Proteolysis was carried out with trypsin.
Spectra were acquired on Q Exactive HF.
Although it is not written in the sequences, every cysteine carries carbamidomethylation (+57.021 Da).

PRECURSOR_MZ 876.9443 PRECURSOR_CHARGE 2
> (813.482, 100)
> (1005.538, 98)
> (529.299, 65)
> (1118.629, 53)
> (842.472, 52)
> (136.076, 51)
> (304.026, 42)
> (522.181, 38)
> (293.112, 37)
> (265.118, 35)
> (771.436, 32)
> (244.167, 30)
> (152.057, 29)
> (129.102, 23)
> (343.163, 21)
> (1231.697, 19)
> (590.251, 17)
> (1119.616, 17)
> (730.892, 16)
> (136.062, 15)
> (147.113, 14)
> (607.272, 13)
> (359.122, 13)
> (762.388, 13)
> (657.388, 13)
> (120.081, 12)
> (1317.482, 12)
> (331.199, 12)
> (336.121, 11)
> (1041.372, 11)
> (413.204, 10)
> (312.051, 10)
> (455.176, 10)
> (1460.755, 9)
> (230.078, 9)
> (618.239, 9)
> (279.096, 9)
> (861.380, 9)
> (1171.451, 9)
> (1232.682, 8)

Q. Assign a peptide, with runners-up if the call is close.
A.
* YENDLLYANKPTSPK - 0.99

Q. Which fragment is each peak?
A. 147.113 y1; 244.167 y2; 331.199 y3; 529.299 y5; 657.388 y6; 771.436 y7; 842.472 y8; 1005.538 y9; 1118.629 y10; 1231.697 y11; 1460.755 y13; 730.892 y13²⁺; 293.112 b2; 522.181 b4; 129.102 y1-H2O; 618.239 b5-NH3; 265.118 a2; 230.078 internal ND; 343.163 internal NDL; 359.122 internal END; 136.076 immonium Y